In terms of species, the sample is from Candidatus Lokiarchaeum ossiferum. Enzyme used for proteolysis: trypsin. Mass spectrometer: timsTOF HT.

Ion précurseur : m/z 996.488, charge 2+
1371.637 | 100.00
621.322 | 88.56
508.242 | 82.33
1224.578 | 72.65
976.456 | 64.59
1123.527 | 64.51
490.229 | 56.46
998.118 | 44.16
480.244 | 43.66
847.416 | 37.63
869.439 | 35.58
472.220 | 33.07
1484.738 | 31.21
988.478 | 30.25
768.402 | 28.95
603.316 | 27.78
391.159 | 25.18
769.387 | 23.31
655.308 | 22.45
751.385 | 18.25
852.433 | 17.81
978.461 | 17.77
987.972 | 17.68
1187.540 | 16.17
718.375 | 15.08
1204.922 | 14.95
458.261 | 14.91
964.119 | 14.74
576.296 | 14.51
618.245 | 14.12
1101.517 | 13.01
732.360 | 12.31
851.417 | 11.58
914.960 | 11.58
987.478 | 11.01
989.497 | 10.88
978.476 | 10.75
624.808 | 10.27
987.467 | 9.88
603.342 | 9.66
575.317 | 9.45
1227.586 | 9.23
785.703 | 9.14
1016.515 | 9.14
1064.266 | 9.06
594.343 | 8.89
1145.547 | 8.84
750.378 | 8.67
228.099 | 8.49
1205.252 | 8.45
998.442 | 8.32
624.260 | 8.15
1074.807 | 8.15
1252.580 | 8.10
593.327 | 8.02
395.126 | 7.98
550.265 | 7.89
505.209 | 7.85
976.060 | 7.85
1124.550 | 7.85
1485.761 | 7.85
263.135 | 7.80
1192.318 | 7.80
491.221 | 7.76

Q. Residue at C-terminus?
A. R, arginine.

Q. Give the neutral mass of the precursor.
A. By the relation M = (m/z − 1.00728) × 2, M is 1990.961 Da.

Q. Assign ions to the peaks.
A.
391.16 b4-H2O
480.24 a5
490.23 b5-H2O
508.24 b5
593.33 a6
603.32 b6-H2O
603.34 y5
621.32 b6
718.38 y6
750.38 b7-H2O
768.40 b7
847.42 y7
851.42 b8-H2O
869.44 b8
914.96 y16 2+
976.46 y8
987.48 p-H2O 2+
987.97 p-NH3 2+
988.48 p-NH3 2+ isotope
1016.52 b9
1123.53 y9
1145.55 b10
1224.58 y10
1371.64 y11
1484.74 y12

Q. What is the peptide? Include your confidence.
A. YGSTVIFTFEEDESVIR (0.99)

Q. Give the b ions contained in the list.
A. b5, b6, b7, b8, b9 and b10.